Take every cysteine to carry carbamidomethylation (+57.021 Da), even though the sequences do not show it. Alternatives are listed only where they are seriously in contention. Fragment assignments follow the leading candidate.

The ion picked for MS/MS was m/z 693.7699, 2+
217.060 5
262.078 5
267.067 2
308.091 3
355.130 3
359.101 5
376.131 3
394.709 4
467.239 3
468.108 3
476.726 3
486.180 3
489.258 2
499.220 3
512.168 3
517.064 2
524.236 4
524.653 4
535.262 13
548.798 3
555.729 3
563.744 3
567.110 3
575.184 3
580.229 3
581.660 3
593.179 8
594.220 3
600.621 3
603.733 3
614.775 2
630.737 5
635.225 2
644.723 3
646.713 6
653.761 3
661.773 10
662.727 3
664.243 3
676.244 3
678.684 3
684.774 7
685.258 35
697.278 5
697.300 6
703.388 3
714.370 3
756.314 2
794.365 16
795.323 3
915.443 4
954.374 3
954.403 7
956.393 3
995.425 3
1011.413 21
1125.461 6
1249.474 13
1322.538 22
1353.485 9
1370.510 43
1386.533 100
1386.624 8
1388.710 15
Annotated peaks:
535.262 y4
794.365 y6 +VC
954.403 y7 +C
1011.413 y8 +G
1125.461 y9 +N
376.131 b3 +M(ox)NN
593.179 b5 +GC
359.101 b3-NH3
661.773 p-CH4SO++
684.774 p-H2O++
685.258 p-NH3++
1386.533 p
Top candidate: M(ox)NNGCVCCTVR, probability 0.99
PTMs: oxidation on M1
Matched intensity: 47%
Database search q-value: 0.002
Source protein: Low-affinity zinc transport protein (CCNA_00323, A0A0H3C3B1)
Position in protein: 67-77
Organism: Caulobacter vibrioides
Termini: one end was not made by the enzyme
Residues the ladder does not order: M1-N2, V6-C7, C8-R11

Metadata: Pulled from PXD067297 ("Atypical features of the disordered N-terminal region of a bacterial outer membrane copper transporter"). Source organism: Caulobacter vibrioides NA1000. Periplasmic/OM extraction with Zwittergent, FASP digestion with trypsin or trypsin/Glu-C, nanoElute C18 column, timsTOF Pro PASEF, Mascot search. Sample details: strain: NA1000; medium: PYE. Protein digestion was performed with trypsin. Data were collected on timsTOF Pro.